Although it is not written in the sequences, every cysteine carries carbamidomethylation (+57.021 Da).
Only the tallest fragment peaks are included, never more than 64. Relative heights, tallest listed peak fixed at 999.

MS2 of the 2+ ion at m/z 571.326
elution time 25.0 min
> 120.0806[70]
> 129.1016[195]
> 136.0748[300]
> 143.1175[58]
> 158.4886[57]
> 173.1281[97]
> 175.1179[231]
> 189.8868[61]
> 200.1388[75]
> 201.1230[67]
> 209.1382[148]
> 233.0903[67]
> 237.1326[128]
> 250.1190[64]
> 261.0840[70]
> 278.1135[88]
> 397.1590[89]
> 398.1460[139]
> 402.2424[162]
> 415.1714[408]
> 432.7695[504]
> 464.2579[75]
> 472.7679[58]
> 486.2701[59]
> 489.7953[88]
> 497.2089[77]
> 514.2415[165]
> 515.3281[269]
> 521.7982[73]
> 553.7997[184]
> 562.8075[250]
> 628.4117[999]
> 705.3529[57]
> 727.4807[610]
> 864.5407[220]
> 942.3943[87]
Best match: YNHVLLVQR
Assignment confidence: 0.99
Calculated monoisotopic mass: 1140.6404 Da; Bonds covered: 7 of 8; Source protein: Tryptophan 2,3-dioxygenase (tdo-2, Q09474); Protein positions: 325-333; Organism: Caenorhabditis elegans; Neutral mass: 1140.637 Da
Matched peaks:
m/z 136.0748: Imm-Y
m/z 175.1179: y1
m/z 209.1382: internal-HV-28
m/z 237.1326: internal-HV
m/z 250.1190: a2
m/z 261.0840: b2-17
m/z 278.1135: b2
m/z 397.1590: b3-18
m/z 398.1460: b3-17
m/z 402.2424: y3
m/z 415.1714: b3
m/z 432.7695: y7(2+)
m/z 464.2579: internal-NHVL
m/z 489.7953: y8(2+)
m/z 497.2089: b4-17
m/z 514.2415: b4
m/z 515.3281: y4
m/z 562.8075: parent-17(2+)
m/z 628.4117: y5
m/z 727.4807: y6
m/z 864.5407: y7

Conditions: The sample is from Caenorhabditis elegans. The sample: material: embryos; treatment: heat stress (26 °C); extract: GFP-Trap immunoprecipitation. The proteins were cleaved with trypsin. Run on Orbitrap Exploris 480, fragmented with HCD.